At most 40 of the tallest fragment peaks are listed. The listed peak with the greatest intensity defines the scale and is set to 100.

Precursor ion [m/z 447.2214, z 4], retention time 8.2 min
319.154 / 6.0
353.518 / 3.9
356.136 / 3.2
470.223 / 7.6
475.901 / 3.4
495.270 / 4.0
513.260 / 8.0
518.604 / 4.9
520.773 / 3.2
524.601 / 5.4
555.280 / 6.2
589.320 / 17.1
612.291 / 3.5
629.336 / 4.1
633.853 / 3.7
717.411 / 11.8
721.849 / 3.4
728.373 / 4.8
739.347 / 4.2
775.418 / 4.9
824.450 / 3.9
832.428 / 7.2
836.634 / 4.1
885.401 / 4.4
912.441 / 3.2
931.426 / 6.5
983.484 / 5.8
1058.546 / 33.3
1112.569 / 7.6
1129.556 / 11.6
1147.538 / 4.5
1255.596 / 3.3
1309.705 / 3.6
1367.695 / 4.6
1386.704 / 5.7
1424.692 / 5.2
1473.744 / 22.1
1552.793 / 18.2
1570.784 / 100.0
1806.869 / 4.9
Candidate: SQPSEKAPEDKAAKGDK (high, 99%)
Mods: none
Error: -19.0 ppm
Bonds covered: 10 of 16
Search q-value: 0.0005
Measured neutral mass: 1784.856 Da
Order not shown by the fragments: S1-Q2, P8-E9, A12-K14, G15-K17
Matched peaks:
  319.154 y3
  589.320 y6
  717.411 y7
  832.428 y8
  1058.546 y10
  353.518 y10³⁺
  1129.556 y11
  629.336 y12²⁺
  1386.704 y13
  1473.744 y14
  1570.784 y15
  728.373 b7
  520.773 y10-H2O²⁺
  1112.569 y11-NH3
  1552.793 y15-H2O
  470.223 internal-PEDK
  513.260 internal-PSEKA
  612.291 internal-PEDKAA

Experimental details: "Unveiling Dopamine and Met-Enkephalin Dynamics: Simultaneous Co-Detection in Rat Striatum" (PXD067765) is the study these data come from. Sample organism: Rattus norvegicus. Sample conditions: material: striatal slice releasate; extract: C18 microbead capture. Take into account that no protease digestion was applied to these peptides. Acquired on timsTOF Pro 2.